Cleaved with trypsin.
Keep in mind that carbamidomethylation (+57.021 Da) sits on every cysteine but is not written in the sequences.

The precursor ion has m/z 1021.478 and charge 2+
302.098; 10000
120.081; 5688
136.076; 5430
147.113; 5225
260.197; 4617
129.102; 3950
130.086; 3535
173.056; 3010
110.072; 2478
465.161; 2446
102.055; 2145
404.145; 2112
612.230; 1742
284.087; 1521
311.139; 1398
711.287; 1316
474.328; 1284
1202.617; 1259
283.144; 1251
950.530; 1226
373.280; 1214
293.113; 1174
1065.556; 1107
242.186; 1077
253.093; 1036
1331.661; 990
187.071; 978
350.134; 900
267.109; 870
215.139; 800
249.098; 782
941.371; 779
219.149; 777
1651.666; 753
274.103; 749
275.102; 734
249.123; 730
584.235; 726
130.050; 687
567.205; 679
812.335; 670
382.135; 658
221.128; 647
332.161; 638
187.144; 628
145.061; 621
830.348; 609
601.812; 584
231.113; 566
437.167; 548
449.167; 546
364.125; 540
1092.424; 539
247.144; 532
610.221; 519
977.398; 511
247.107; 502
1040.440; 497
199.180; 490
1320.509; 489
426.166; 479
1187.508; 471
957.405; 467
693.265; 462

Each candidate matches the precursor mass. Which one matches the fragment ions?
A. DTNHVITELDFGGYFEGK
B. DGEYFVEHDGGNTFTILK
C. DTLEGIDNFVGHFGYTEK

B; DGEYFVEHDGGNTFTILK.

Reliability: 0.99
Annotation: 102.055 -> imm E; 110.072 -> imm H; 120.081 -> imm F; 129.102 -> y1-H2O; 130.086 -> y1-NH3; 136.076 -> imm Y; 145.061 -> a2; 147.113 -> y1; 173.056 -> b2; 187.071 -> int GE; 187.144 -> int TI-CO; 215.139 -> int TI; 219.149 -> int FV-CO; 221.128 -> int TF-CO; 231.113 -> int TF-H2O; 242.186 -> y2-H2O; 247.144 -> int FV; 249.098 -> int EH-H2O; 249.123 -> int TF; 253.093 -> int HD; 260.197 -> y2; 267.109 -> int EH; 274.103 -> a3; 275.102 -> int EY-H2O; 283.144 -> int YF-CO; 284.087 -> b3-H2O; 293.113 -> int EY; 302.098 -> b3; 311.139 -> int YF; 350.134 -> int GEY; 364.125 -> int EHD-H2O; 373.280 -> y3; 382.135 -> int EHD; 437.167 -> a4; 465.161 -> b4; 474.328 -> y4; 584.235 -> a5; 601.812 -> y11(2+); 612.230 -> b5; 950.530 -> y9; 977.398 -> b8; 1065.556 -> y10; 1092.424 -> b9; 1202.617 -> y11; 1320.509 -> b12; 1331.661 -> y12; 1651.666 -> b15-H2O